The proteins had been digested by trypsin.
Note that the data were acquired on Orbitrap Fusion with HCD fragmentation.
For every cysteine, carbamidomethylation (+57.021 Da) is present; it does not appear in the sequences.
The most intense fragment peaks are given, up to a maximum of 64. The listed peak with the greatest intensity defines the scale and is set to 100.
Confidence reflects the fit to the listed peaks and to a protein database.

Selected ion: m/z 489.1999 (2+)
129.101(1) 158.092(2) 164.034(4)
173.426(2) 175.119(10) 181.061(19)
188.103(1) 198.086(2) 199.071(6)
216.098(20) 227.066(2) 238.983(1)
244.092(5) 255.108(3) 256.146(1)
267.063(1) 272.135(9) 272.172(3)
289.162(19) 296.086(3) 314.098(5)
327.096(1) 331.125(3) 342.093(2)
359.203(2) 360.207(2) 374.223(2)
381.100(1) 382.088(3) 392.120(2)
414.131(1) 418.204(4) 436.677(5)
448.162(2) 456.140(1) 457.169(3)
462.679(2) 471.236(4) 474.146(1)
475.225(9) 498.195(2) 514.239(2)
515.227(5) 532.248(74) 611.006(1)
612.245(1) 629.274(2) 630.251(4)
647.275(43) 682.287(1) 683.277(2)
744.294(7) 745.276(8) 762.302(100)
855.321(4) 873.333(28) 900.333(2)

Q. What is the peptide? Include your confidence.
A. SQDDGGENR
Posterior probability: 99%

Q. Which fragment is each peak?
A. 762.302 is y7, 532.248 is y5, 647.275 is y6, 873.333 is y8-NH3, 216.098 is b2, 289.162 is y2, 175.119 is y1, 475.225 is y4, 272.135 is y2-NH3, 745.276 is y7-NH3, 744.294 is y7-H2O, 199.071 is b2-NH3, 436.677 is y8-H2O²⁺, 244.092 is internal QD, 314.098 is b3-NH3, 418.204 is y3, 630.251 is y6-NH3, 331.125 is b3, 158.092 is y1-NH3, 198.086 is b2-H2O, 514.239 is y5-H2O, 188.103 is a2

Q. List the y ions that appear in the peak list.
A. y1, y2, y3, y4, y5, y6 and y7.

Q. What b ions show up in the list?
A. b2 and b3.

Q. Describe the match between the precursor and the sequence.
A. The m/z calculates to 489.1996, so the error is +0.6 ppm.

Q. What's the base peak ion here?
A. The identity of the m/z 762.302 peak is y7: the last 7 residues (DDGGENR), charge 1+.